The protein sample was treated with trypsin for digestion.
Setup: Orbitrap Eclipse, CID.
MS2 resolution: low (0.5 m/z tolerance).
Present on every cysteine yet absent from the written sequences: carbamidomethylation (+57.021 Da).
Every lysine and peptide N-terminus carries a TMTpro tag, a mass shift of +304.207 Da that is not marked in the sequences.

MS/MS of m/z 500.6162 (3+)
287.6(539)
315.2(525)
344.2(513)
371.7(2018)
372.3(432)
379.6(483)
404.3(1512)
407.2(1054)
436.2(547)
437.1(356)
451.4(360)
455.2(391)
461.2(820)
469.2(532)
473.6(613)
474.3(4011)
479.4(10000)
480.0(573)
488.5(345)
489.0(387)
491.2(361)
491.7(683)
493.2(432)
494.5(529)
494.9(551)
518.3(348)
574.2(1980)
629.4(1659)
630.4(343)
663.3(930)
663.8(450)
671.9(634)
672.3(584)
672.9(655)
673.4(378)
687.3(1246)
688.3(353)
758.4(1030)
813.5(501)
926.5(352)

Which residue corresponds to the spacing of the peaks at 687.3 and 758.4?
The observed gap, 71.1, agrees with the residue mass of alanine (A), 71.0.

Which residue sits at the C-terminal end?
Arginine, symbol R.

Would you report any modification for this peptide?
Yes, list oxidation on M8.

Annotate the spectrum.
574.2 = y4; 287.6 = y4^2; 687.3 = y5 +I; 344.2 = y5^2; 758.4 = y6 +A; 379.6 = y6^2; 436.2 = y7^2 +L; 404.3 = b1 +V; 629.4 = b3 +PQ; 813.5 = b5 +LA; 407.2 = b5^2; 926.5 = b6 +I; 663.3 = b9^2 +HM[+15.9949]D; 630.4 = b3+i; 688.3 = y5+i

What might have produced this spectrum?
VPQLAIHM[+15.9949]DR - 0.99

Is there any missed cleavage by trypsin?
None were missed.

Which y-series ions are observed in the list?
y4, y5, y6 and y7.

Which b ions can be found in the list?
b1, b3, b5, b6 and b9.

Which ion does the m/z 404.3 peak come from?
The annotation at m/z 404.3 is b1, which stands for the first residue (V), charge 1+.